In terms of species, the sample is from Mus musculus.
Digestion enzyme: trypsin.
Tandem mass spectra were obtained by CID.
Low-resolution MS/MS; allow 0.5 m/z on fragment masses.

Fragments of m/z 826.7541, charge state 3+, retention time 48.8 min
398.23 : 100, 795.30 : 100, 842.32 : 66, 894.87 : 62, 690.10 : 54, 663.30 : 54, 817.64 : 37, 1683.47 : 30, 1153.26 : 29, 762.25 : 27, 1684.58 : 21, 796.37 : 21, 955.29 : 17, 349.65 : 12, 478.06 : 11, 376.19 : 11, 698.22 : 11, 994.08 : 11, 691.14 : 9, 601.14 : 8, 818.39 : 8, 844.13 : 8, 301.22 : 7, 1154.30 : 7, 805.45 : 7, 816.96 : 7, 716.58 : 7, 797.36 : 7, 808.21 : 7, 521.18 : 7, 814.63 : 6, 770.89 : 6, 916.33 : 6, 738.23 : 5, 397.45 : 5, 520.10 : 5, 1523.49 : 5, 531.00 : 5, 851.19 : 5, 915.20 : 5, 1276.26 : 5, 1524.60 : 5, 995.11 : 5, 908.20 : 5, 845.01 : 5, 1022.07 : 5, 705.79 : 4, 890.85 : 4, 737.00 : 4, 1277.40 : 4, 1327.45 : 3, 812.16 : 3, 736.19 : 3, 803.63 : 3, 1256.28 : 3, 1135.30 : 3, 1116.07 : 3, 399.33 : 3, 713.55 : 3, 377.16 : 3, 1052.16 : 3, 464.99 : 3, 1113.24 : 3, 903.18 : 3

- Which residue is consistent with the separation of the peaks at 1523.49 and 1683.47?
  A residue mass of 160.03, that of cysteine (C) with carbamidomethylation, matches the observed gap of 159.98.

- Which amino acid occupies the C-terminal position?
  Lysine (K)

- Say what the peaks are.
  376.19 y(1) +K[TMT6plex]; 601.14 y(3) +PQ; 698.22 y(4) +P; 349.65 y(4)++; 795.30 y(5) +P; 398.23 y(5)++; 955.29 y(6) +C[Carbamidomethyl]; 478.06 y(6)++; 663.30 y(9)++ +PC[Carbamidomethyl]L; 817.64 y(12)++ +PPD; 894.87 y(14)++ +PG; 690.10 b(5); 844.13 b(7) +PG; 1153.26 b(10) +PPD; 705.79 b(12)++ +PC[Carbamidomethyl]; 1523.49 b(13) +L; 762.25 b(13)++; 1683.47 b(14) +C[Carbamidomethyl]; 842.32 b(14)++; 890.85 b(15)++ +P; 1135.30 b(10)-H2O; 377.16 y(1) iso1; 691.14 b(5) iso1; 796.37 y(5) iso1; 845.01 b(7) iso1; 1154.30 b(10) iso1; 1524.60 b(13) iso1; 1684.58 b(14) iso1

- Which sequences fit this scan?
  1. [TMT6plex]-ASQSSPGPPDPC[Carbamidomethyl]LC[Carbamidomethyl]PPPQK[TMT6plex] - 99%

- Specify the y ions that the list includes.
  y1, y3, y4, y5, y6, y9, y12 and y14.

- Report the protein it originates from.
  NAC-alpha domain-containing protein 1 (Nacad, Q5SWP3), residues 1154 to 1172.